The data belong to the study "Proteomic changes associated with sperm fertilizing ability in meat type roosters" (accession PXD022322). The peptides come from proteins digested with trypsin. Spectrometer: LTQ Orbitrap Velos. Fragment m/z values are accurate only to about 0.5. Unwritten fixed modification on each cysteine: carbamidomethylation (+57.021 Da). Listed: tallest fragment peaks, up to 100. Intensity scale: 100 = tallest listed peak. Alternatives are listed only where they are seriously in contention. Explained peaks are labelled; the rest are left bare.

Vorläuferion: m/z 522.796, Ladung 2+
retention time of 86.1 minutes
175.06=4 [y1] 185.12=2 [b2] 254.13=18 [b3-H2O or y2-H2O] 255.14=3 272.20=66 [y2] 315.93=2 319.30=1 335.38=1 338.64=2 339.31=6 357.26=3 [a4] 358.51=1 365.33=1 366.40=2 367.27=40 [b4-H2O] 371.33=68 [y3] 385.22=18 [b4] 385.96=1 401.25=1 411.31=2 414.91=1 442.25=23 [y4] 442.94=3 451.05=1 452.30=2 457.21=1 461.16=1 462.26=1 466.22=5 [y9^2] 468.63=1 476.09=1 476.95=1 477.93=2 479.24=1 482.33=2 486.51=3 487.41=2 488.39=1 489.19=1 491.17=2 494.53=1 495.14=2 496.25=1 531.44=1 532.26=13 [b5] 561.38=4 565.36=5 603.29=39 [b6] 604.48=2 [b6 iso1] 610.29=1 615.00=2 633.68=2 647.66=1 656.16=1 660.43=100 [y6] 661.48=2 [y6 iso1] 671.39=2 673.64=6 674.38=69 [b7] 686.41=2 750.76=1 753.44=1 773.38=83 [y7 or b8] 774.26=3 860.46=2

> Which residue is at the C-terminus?
That is arginine (R).

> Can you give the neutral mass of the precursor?
M = (m/z − 1.00728) × 2 = 1043.577 Da.

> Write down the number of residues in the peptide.
Residue count: 10.

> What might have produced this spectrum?
(+42.01)-AASIFAAVPR
P(correct): 99%

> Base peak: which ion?
m/z 660.43 is labelled y6, which refers to the last 6 residues (FAAVPR), charge 1+.

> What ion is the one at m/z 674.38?
The peak at m/z 674.38 belongs to b7, i.e. the first 7 residues (AASIFAA), charge 1+.

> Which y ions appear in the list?
y1, y2, y3, y4, y6 and y9.

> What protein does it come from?
Aspartate aminotransferase, cytoplasmic (GOT1, P00504), residues 2 to 11.